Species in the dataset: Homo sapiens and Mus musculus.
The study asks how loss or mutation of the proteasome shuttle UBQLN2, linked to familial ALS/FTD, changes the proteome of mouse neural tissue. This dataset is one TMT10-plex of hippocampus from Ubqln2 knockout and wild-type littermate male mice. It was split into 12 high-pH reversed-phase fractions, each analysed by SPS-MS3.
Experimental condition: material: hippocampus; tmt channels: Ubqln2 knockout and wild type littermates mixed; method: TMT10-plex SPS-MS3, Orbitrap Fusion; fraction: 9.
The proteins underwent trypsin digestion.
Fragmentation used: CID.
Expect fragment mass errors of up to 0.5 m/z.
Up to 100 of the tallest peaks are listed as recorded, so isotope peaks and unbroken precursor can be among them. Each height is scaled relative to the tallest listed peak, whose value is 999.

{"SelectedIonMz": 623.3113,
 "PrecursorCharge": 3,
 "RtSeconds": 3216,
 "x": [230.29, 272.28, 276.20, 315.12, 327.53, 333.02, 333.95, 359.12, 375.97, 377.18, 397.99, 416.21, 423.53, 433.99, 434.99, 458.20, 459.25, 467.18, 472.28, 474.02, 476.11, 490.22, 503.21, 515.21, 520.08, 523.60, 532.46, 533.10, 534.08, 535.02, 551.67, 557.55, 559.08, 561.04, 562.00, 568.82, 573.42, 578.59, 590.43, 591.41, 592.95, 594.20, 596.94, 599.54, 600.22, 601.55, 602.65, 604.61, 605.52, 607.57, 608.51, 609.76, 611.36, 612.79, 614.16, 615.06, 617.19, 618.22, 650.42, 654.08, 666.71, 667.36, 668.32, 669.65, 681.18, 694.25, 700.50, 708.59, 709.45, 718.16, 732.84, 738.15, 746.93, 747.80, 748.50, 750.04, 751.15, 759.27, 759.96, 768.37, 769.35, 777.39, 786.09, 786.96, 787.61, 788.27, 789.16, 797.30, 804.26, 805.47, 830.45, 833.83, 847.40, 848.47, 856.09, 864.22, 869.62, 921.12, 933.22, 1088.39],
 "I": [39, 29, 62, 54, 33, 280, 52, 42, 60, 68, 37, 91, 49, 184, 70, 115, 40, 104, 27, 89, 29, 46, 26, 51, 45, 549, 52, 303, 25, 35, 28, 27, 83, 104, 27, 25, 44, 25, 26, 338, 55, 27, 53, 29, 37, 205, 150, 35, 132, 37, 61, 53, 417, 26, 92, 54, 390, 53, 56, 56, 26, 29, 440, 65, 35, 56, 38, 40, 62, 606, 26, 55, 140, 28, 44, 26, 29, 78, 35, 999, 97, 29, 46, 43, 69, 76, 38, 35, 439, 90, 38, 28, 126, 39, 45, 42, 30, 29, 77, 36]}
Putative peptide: [+229.1629]-SGDNSSSSLGDVVTGTR
How sure: very strong
Molecular formula: C71[13C]4H127N22[15N]O32; Theoretical neutral mass: 1866.9122 Da; Error: -0.1 ppm; Explained intensity: 49%; Neutral mass: 1866.912 Da; Order not fixed by the main ion series: S1-S7, S8-L9, D11-V12, G15-T16
Peak identities: 333.02 y3, 433.99 y4, 434.99 y4 13C, 467.18 b8-H2O 2+, 523.60 b9-H2O 2+, 533.10 y5, 534.08 y5 13C, 561.04 b10 2+, 614.16 y6-H2O, 617.19 parent-H2O 3+, 668.32 b12 2+, 718.16 b13 2+, 768.37 b14 2+, 804.26 y8, 847.40 b16 2+, 864.22 b7